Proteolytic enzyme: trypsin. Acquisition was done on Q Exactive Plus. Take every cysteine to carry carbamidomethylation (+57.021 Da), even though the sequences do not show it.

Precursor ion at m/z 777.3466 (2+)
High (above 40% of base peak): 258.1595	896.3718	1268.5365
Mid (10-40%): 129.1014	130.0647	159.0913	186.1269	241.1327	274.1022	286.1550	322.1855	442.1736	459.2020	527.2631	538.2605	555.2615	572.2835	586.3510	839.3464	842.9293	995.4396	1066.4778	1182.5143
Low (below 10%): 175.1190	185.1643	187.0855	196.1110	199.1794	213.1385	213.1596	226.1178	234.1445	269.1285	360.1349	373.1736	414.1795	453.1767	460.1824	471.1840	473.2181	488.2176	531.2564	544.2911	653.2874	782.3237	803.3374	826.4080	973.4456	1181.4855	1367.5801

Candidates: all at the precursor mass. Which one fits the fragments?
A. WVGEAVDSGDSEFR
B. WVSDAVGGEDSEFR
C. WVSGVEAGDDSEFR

B

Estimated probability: 0.99
Annotation: 159.0913: immonium W; 175.1190: y1; 258.1595: a2; 274.1022: internal-SDA; 286.1550: b2; 322.1855: y2; 373.1736: internal-VSDA; 488.2176: b4; 538.2605: y4; 653.2874: y5; 782.3237: y6; 839.3464: y7; 896.3718: y8; 995.4396: y9; 1066.4778: y10; 1181.4855: y11; 1268.5365: y12; 1367.5801: y13